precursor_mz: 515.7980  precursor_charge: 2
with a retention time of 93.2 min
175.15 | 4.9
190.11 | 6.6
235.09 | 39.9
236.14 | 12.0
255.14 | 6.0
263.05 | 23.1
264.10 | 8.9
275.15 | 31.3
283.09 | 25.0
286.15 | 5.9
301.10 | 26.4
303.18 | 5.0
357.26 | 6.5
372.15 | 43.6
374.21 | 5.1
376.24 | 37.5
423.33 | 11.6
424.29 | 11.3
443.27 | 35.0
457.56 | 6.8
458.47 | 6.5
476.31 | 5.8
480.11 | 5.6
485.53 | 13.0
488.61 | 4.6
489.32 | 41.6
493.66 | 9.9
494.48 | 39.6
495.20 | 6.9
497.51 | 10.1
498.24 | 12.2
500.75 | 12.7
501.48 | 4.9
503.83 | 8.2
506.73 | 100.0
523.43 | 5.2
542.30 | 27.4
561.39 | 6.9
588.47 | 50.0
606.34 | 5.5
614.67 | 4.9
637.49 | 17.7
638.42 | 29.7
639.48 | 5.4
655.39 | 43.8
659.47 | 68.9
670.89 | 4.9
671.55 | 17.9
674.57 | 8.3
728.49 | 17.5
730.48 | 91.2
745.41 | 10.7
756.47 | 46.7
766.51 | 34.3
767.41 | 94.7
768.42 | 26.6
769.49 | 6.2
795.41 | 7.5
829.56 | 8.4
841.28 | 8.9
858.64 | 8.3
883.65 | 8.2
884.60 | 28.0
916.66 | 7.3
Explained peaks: y3 +GAK 275.15; y4 +T 376.24; y5 +I 489.32; y6 +V 588.47; y7 +A 659.47; y8 +A 730.48; y9 +V 829.56; y10 +S 916.66; b3 +(+43.01)-ASV 301.10; b4 +A 372.15; b5 +A 443.27; b6 +V 542.30; b7 +I 655.39; b8 +T 756.47; b10 +GA 884.60; b3-H2O 283.09; b7-H2O 637.49; b9-H2O 795.41; a8 728.49; precursor-H2O++ 506.73
Possible peptides:
1. (+43.01)-ASVAAVITGAK	0.90
PTMs: carbamylation on the N-terminus | Molecular formula: C44H79N13O15 | Monoisotopic mass: 1029.5819 Da | Mass error: -0.4 ppm | Explained intensity: 57% | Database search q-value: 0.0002 | Organism: Bacillus subtilis | Order not fixed by the main ion series: G9-A10

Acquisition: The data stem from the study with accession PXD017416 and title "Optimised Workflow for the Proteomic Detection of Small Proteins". The sample comes from Bacillus subtilis subsp. subtilis str. 168. Sample conditions: strain: 168 trp+; material: cells; extract: Lys-C digest; method: LTQ Orbitrap Elite, CID. Fragmentation was carried out by CID. Fragment tolerance: 0.5 m/z.